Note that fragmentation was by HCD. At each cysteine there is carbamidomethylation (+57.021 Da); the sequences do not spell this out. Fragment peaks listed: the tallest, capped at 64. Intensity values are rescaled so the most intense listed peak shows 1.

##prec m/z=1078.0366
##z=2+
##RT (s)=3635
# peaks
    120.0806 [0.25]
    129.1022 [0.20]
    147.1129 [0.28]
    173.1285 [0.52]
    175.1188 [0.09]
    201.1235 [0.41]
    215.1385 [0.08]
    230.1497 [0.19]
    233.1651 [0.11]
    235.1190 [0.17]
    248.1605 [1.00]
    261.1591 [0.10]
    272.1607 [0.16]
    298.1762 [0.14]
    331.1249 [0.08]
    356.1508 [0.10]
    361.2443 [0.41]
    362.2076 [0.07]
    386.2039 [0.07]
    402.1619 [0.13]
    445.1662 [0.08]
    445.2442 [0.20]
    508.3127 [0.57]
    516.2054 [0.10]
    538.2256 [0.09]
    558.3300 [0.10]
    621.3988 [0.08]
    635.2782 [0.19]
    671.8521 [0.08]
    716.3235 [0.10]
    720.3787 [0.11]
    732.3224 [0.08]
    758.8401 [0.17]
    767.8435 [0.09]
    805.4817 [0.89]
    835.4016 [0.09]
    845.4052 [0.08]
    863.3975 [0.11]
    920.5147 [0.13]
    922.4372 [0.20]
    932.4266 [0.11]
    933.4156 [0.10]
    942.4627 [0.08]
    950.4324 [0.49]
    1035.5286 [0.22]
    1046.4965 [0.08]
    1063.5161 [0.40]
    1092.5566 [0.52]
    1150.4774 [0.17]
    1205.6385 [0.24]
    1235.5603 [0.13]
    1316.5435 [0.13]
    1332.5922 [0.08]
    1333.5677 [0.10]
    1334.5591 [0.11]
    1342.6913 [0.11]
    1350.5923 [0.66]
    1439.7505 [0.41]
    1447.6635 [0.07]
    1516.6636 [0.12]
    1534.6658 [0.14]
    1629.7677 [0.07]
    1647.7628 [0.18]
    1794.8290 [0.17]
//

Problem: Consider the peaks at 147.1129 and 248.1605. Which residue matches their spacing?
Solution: The distance between the peaks is 101.0476, which fits the residue mass of threonine (T), 101.0477.

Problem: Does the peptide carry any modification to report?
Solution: No, none to report.

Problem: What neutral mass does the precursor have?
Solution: 2154.059 Da, i.e. (m/z − 1.00728) × 2.

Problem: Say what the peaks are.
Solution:
* 147.1129 = y1
* 248.1605 = y2
* 361.2443 = y3
* 508.3127 = y4
* 621.3988 = y5
* 805.4817 = y7
* 920.5147 = y8
* 1035.5286 = y9
* 1092.5566 = y10
* 1205.6385 = y11
* 1342.6913 = y12
* 671.8521 = y12++
* 1439.7505 = y13
* 720.3787 = y13++
* 942.4627 = y18++
* 201.1235 = b2
* 272.1607 = b3
* 386.2039 = b5
* 716.3235 = b8
* 950.4324 = b10
* 1063.5161 = b11
* 1235.5603 = b13
* 1350.5923 = b14
* 1534.6658 = b16
* 767.8435 = b16++
* 1647.7628 = b17
* 1794.8290 = b18
* 129.1022 = y1-H2O
* 230.1497 = y2-H2O
* 932.4266 = b10-H2O
* 933.4156 = b10-NH3
* 1046.4965 = b11-NH3
* 1332.5922 = b14-H2O
* 1333.5677 = b14-NH3
* 1516.6636 = b16-H2O
* 758.8401 = b16-H2O++
* 173.1285 = a2
* 922.4372 = a10
* 215.1385 = int. IT
* 233.1651 = int. IF-CO
* 235.1190 = int. PH
* 261.1591 = int. IF
* 298.1762 = int. PSI
* 331.1249 = int. TDN
* 362.2076 = int. FIT
* 445.2442 = int. PSIF
* 558.3300 = int. PSIFI
* 635.2782 = int. PHIGDD
* 120.0806 = immonium F

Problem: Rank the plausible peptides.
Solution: SIAGGTDNPHIGDDPSIFITK (secure)

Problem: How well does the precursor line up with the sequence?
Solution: Theoretical m/z 1078.0369; mass error -0.3 ppm.

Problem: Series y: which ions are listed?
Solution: y1, y2, y3, y4, y5, y7, y8, y9, y10, y11, y12, y13 and y18.

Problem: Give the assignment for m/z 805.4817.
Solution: m/z 805.4817 is labelled y7, which refers to the last 7 residues (PSIFITK), charge 1+.

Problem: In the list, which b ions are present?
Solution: b2, b3, b5, b8, b10, b11, b13, b14, b16, b17 and b18.